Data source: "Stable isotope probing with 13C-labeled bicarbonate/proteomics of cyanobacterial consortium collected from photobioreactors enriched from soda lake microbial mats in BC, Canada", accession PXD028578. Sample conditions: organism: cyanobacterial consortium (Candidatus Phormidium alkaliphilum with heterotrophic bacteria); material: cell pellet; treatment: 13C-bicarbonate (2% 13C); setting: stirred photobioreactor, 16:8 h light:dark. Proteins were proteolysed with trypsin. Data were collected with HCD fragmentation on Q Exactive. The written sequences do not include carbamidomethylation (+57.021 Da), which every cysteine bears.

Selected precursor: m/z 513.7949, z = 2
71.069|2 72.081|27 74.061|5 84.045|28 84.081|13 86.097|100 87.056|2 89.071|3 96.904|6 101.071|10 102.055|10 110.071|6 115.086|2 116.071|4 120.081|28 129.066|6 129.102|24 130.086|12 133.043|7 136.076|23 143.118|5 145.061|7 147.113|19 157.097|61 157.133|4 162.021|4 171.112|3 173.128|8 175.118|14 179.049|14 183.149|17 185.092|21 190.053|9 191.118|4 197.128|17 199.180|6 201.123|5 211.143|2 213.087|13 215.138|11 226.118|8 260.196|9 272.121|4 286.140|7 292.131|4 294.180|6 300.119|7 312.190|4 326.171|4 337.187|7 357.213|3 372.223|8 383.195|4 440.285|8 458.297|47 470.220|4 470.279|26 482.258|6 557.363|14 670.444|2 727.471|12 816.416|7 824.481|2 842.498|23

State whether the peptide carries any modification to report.
Yes. To report: deamidation on N3.

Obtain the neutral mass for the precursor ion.
The expression (m/z − 1.00728) × 2 evaluates to 1025.575 Da.

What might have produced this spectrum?
SPN(deam)GIVPTLK
Confidence: 0.99

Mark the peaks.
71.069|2 [n/a] 72.081|27 [V immonium] 74.061|5 [T immonium] 84.045|28 [n/a] 84.081|13 [K-NH3 immonium] 86.097|100 [L/I immonium] 87.056|2 [n/a] 89.071|3 [n/a] 96.904|6 [n/a] 101.071|10 [n/a] 102.055|10 [n/a] 110.071|6 [n/a] 115.086|2 [n/a] 116.071|4 [n/a] 120.081|28 [n/a] 129.066|6 [n/a] 129.102|24 [y1-H2O] 130.086|12 [y1-NH3] 133.043|7 [n/a] 136.076|23 [n/a] 143.118|5 [internal GI-CO] 145.061|7 [n/a] 147.113|19 [y1] 157.097|61 [a2] 157.133|4 [n/a] 162.021|4 [n/a] 171.112|3 [internal GI] 173.128|8 [n/a] 175.118|14 [n/a] 179.049|14 [n/a] 183.149|17 [n/a] 185.092|21 [b2] 190.053|9 [n/a] 191.118|4 [n/a] 197.128|17 [internal VP] 199.180|6 [n/a] 201.123|5 [n/a] 211.143|2 [n/a] 213.087|13 [internal PN(deam)] 215.138|11 [internal TL] 226.118|8 [n/a] 260.196|9 [y2] 272.121|4 [a3] 286.140|7 [internal N(deam)GI] 292.131|4 [n/a] 294.180|6 [internal PTL-H2O] 300.119|7 [b3] 312.190|4 [internal PTL] 326.171|4 [n/a] 337.187|7 [n/a] 357.213|3 [n/a] 372.223|8 [n/a] 383.195|4 [internal PN(deam)GI] 440.285|8 [y4-H2O] 458.297|47 [y4] 470.220|4 [b5] 470.279|26 [y9^2] 482.258|6 [internal PN(deam)GIV] 557.363|14 [y5] 670.444|2 [y6] 727.471|12 [y7] 816.416|7 [n/a] 824.481|2 [y8-H2O] 842.498|23 [y8]

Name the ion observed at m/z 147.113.
Ion y1 is the peak at m/z 147.113: the last residue (K), charge 1+.

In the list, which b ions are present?
b2, b3 and b5.